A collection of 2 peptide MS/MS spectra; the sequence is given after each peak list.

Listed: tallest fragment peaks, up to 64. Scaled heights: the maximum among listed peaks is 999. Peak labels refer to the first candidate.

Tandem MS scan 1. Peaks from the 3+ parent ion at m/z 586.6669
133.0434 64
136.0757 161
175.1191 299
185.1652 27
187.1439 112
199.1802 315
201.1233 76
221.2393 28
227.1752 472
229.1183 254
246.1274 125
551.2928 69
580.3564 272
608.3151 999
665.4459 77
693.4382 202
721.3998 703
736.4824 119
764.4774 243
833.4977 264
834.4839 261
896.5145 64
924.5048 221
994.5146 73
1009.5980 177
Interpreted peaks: 133.0434 [imm C(cam)] | 175.1191 [y(1)+] | 199.1802 [internal LL-CO] | 227.1752 [internal LL] | 551.2928 [y(4)+] | 580.3564 [b(6)+] | 608.3151 [y(5)+] | 665.4459 [a(7)+] | 693.4382 [b(7)+] | 721.3998 [y(6)+] | 736.4824 [a(8)+] | 764.4774 [b(8)+] | 834.4839 [y(7)+] | 896.5145 [a(9)+] | 924.5048 [b(9)+] | 994.5146 [y(8)+]
Candidate peptides:
- GRVGPLLAC(+57.02)IIGTQFR	secure
Calculated mass: 1756.9770 Da; From protein: Myeloperoxidase (MPO, P05164); Species: Homo sapiens; Residues the ladder does not order: G1-L6, T13-F15

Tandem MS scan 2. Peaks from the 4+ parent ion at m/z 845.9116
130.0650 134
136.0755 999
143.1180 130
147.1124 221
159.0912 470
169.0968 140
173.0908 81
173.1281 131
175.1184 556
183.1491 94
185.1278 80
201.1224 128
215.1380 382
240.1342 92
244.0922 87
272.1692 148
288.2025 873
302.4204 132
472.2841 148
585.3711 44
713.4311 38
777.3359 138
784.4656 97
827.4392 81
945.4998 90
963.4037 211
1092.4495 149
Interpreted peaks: 159.0912 [imm W] | 175.1184 [y(1)+] | 272.1692 [y(2)+] | 472.2841 [y(4)+] | 585.3711 [y(5)+] | 713.4311 [y(6)+] | 777.3359 [b(6)+] | 784.4656 [y(7)+] | 945.4998 [y(16)++] | 963.4037 [b(7)+] | 1092.4495 [b(8)+]
Candidate peptides:
- DGDRFWWENEGVFSM(+15.99)QQRQALAQISLPR	probable
Calculated mass: 3379.6156 Da; From protein: Myeloperoxidase (MPO, P05164); Species: Homo sapiens; Residues the ladder does not order: D1-W6, N9-V12, F13-L21, S25-L26

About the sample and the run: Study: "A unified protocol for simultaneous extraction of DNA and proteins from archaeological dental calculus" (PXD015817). Sample origin: Homo sapiens. Digestion of the proteins employed trypsin. Spectrometer: Q Exactive.